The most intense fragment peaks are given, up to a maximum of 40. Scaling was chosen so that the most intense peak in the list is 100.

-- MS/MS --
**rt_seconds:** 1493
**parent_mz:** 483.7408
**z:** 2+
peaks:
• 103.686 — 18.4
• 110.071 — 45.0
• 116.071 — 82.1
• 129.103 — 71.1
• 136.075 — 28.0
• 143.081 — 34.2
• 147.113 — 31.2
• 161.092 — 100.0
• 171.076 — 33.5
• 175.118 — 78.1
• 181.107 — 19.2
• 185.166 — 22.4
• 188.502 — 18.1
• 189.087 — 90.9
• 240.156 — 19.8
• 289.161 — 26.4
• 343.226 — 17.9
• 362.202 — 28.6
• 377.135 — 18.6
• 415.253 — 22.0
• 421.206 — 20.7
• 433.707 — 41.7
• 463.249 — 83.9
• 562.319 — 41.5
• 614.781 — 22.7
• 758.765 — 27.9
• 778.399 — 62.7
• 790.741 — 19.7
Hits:
* STSEVTSQK | 99%
Modified residues: none
Elemental formula: C38H67N11O18
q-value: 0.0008
Organism: Mus musculus
Precursor neutral mass: 965.467 Da
Matched peaks: {"161.092": "a2", "189.087": "b2", "463.249": "y4", "129.103": "y1-H2O", "778.399": "y7", "562.319": "y5", "171.076": "b2-H2O", "147.113": "y1", "362.202": "y3"}

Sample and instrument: Organism of origin: Mus musculus. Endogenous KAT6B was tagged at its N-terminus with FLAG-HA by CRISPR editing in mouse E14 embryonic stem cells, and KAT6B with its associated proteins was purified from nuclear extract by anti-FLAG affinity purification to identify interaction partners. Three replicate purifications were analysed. Recorded for this sample: strain: E14 embryonic stem cells; material: nuclear extract; genotype: endogenous N-terminal FLAG-HA-tagged Kat6b; treatment: FLAG affinity purification, bait KAT6B; extract: anti-FLAG pull-down eluate, in-gel trypsin digest. The enzyme used for digestion was trypsin. How were the spectra acquired? On Orbitrap Fusion Lumos, using HCD.